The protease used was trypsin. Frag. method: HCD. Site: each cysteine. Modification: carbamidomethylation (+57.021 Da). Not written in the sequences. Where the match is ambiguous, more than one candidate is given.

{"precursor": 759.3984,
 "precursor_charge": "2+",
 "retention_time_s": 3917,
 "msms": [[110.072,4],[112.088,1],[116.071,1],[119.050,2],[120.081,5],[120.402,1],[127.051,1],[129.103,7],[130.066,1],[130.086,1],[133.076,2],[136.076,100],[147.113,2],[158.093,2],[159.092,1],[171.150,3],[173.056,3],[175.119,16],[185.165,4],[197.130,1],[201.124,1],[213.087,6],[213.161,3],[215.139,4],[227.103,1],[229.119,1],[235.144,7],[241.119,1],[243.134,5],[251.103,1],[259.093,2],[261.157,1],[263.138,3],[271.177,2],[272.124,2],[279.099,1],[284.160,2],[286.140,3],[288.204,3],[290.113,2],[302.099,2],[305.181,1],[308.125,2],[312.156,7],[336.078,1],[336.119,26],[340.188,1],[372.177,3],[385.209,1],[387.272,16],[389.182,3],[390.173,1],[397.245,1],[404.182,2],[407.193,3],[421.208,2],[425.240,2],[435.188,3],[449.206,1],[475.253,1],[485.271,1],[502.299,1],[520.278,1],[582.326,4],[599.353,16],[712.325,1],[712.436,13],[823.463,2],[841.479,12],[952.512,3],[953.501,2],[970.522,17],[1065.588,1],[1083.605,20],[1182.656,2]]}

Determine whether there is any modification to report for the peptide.
No, there is none to report.

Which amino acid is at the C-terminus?
It is arginine (R).

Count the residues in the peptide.
The peptide is 13 residues long.

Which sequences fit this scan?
{"GDYVLEELPDVLR": "secure"}

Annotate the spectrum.
| m/z | ion |
|---|---|
| 112.088 | Imm-R-NH3 |
| 136.076 | Imm-Y |
| 158.093 | y1-NH3 |
| 173.056 | b2 |
| 175.119 | y1 |
| 185.165 | internal-VL-CO |
| 213.087 | internal-PD |
| 213.161 | internal-VL |
| 215.139 | internal-LE-CO |
| 235.144 | internal-YV-CO |
| 243.134 | internal-LE |
| 251.103 | internal-DY-CO |
| 259.093 | internal-EE |
| 263.138 | internal-YV |
| 271.177 | y2-NH3 |
| 279.099 | internal-DY |
| 288.204 | y2 |
| 308.125 | a3 |
| 312.156 | internal-PDV |
| 336.119 | b3 |
| 340.188 | internal-ELP |
| 372.177 | internal-LEE |
| 387.272 | y3 |
| 407.193 | a4 |
| 425.240 | internal-LPDV |
| 435.188 | b4 |
| 485.271 | y4-NH3 |
| 502.299 | y4 |
| 582.326 | y5-NH3 |
| 599.353 | y5 |
| 712.436 | y6 |
| 823.463 | y7-H2O |
| 841.479 | y7 |
| 952.512 | y8-H2O |
| 953.501 | y8-NH3 |
| 970.522 | y8 |
| 1065.588 | y9-H2O |
| 1083.605 | y9 |

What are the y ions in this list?
y1, y2, y3, y4, y5, y6, y7, y8 and y9.

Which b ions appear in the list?
b2, b3 and b4.